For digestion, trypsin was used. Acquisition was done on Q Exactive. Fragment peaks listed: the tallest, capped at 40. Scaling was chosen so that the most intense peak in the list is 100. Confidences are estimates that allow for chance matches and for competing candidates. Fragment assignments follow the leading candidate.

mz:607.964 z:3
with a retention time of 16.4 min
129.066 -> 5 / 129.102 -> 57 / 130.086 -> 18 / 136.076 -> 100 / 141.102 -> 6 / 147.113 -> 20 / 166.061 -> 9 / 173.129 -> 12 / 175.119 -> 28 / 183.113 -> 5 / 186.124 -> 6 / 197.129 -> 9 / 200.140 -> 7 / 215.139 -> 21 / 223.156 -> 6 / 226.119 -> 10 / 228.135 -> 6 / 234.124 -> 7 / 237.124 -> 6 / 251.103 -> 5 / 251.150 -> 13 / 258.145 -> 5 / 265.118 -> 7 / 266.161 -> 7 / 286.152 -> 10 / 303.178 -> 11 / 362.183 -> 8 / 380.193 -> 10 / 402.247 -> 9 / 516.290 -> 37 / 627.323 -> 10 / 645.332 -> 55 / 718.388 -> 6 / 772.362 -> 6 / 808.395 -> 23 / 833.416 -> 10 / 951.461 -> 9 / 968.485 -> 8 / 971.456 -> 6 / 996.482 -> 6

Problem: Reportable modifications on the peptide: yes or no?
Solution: No reportable modification.

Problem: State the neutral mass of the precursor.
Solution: 1820.870 Da [(m/z − 1.00728) × 3].

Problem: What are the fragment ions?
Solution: y1 +R 175.119, y2 +Q 303.178, y3 +V 402.247, y4 +N 516.290, y5 +E 645.332, y6 +Y 808.395, y7 +Y 971.456, b3 +EIH 380.193, y2-NH3 286.152, y5-H2O 627.323, b3-H2O 362.183, b6-H2O 718.388, b7-H2O 833.416, b8-H2O 996.482, a2 215.139, internal VQ-CO 200.140, internal IH-CO 223.156, internal VQ 228.135, internal IH 251.150, internal HK 266.161, Y immonium 136.076

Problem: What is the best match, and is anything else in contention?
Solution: EIHKIDDYYENVQR, probability 0.99

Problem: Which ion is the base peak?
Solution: The signal at m/z 136.076 corresponds to Y immonium, namely the immonium ion of tyrosine.